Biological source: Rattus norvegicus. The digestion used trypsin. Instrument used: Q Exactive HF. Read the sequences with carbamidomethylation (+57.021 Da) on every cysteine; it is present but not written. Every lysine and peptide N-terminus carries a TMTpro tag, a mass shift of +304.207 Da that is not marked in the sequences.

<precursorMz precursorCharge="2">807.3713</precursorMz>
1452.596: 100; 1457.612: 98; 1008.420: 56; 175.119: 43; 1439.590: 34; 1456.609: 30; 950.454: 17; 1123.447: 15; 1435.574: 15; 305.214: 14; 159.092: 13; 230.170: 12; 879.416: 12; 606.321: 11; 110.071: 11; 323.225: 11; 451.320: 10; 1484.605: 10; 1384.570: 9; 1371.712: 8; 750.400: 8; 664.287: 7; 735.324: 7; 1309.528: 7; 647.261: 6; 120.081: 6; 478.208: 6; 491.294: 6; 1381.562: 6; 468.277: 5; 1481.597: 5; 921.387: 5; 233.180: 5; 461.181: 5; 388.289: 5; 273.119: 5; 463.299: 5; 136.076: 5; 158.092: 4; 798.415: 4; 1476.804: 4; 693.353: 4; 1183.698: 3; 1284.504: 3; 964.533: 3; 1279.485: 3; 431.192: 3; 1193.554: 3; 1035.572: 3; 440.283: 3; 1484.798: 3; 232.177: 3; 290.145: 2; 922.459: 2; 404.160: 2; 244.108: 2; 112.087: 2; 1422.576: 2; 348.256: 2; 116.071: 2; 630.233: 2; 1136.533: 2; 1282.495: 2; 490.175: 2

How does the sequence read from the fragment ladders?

Precursor record: m/z 807.3713 | charge 2+ | neutral mass 1612.728 Da.

Reading the y ions from the C-terminus, with water plus a proton (19.018) as the start:
y1 175.119: +156.101 = R
y2 290.145: +115.026 = D
y4 478.208: +188.063 = a mass that would fit G + M, or S + T
y5 664.287: +186.079 = W
y6 735.324: +71.037 = A
y? 921.387: +186.063 = a mass that would fit W, or A + D, or E + G
y? 1008.420: +87.033 = S
y? 1123.447: +115.027 = D
Delta mass, final y ion to intact peptide (MH+): 490.29 = W with the terminal +304.21

From the N-terminus, the b series, with one proton (1.007) as its origin:
b1 491.294: +490.287 = W with the terminal +304.21
b2 606.321: +115.027 = D
b3 693.353: +87.032 = S
b? 879.416: +186.063 = a mass that would fit W, or A + D, or E + G
b? 950.454: +71.038 = A
b? 1136.533: +186.079 = W
b? 1193.554: +57.021 = G
Remaining mass between the last b ion and MH+ - H2O: 402.17 = residues not identified by this step

From b 1193.554, y 290.145 and the neutral mass: 131.04 = M

The steps fix WDS[186.063]AWGMDR, where a mass stands for residues that they leave open.

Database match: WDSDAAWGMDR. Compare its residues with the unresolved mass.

DA weighs 186.064, for the gap of 186.063.
The peptide's calculated mass is 1612.726 Da.

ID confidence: 99%
Fragment annotation: Imm-R-NH3 (112.087), y1-NH3+ (158.092), Imm-W (159.092), y1+ (175.119), y2-NH3+ (273.119), y2+ (290.145), whole tag (305.214), y3-NH3+ (404.160), y4-NH3+ (461.181), a1+ (463.299), y4+ (478.208), int WGMD (490.175), b1+ (491.294), b2+ (606.321), y5-NH3+ (647.261), y5+ (664.287), b3+ (693.353), y6+ (735.324), b5+ (879.416), y8+ (921.387), a6+ (922.459), b6+ (950.454), y9+ (1008.420), y10+ (1123.447), b7+ (1136.533), b8+ (1193.554)